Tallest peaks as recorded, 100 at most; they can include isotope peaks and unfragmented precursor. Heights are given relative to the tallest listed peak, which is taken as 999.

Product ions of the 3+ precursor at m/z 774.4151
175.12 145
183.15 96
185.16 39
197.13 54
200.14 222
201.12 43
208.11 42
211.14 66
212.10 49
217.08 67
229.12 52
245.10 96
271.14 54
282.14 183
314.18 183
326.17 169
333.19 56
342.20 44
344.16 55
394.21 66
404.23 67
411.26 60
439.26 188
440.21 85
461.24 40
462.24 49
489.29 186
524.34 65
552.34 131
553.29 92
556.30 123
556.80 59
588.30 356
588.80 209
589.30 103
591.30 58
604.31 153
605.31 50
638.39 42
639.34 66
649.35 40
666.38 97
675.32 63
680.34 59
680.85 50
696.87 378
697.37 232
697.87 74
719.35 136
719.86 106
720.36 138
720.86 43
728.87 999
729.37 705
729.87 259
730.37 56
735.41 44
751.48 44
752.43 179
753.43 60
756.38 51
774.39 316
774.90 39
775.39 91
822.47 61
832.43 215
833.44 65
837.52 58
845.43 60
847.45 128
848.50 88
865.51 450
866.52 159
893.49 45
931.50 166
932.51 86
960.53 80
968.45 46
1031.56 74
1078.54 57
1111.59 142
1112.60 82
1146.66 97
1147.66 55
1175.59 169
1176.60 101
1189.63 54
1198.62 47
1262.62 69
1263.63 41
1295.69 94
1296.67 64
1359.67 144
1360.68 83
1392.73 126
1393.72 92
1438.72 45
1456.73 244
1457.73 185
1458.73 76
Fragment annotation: 175.12 y1; 489.29 y3; 719.35 y5; 832.43 y6; 931.50 y7; 1078.54 y8; 1175.59 y9; 588.30 y9^2+; 1262.62 y10; 1359.67 y11; 680.34 y11^2+; 1456.73 y12; 728.87 y12^2+; 200.14 b2; 314.18 b3; 639.34 b6; 752.43 b7; 865.51 b8; 1146.66 b11; 1111.59 y9-CH4SO; 556.30 y9-CH4SO^2+; 1198.62 y10-CH4SO; 1392.73 y12-CH4SO; 1438.72 y12-H2O; 696.87 y12-CH4SO^2+; 720.36 y12-NH3^2+; 394.21 b4-NH3; 735.41 b7-NH3; 837.52 a8; 183.15 internal-PL-CO; 201.12 internal-LD-CO; 211.14 internal-PL; 212.10 internal-NP; 229.12 internal-LD; 245.10 internal-PM(ox); 282.14 internal-PPS; 326.17 internal-PLD; 342.20 internal-LDL; 344.16 internal-PM(ox)V; 439.26 internal-PLDL; 552.34 internal-PLDLL; 556.80 y9-CH4SO^2+ iso1; 588.80 y9^2+ iso1; 589.30 y9^2+ iso2; 680.85 y11^2+ iso1; 697.37 y12-CH4SO^2+ iso1; 697.87 y12-CH4SO^2+ iso2; 720.86 y12-NH3^2+ iso1; 729.37 y12^2+ iso1; 729.87 y12^2+ iso2; 730.37 y12^2+ iso3; 753.43 b7 iso1; 833.44 y6 iso1; 866.52 b8 iso1; 932.51 y7 iso1; 1147.66 b11 iso1; 1176.60 y9 iso1; 1263.63 y10 iso1; 1360.68 y11 iso1; 1457.73 y12 iso1; 1458.73 y12 iso2
Shortlist:
- AKNPLDLLPPSPM(ox)VLDDWKR, 99%
Modified residues: oxidation on M13
Precursor error: -0.6 ppm
Explained intensity: 76%
Bond coverage: 14 of 19
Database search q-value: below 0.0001
Precursor neutral mass: 2320.223 Da

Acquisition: Sample organism: Arabidopsis thaliana. Recorded for this sample: material: seedlings; time: 8 days growth, 6 h biotin labelling; medium: liquid medium; extract: streptavidin-purified biotinylated proteins, on-bead trypsin digest. Enzyme used for proteolysis: trypsin. The instrument was Q Exactive Plus.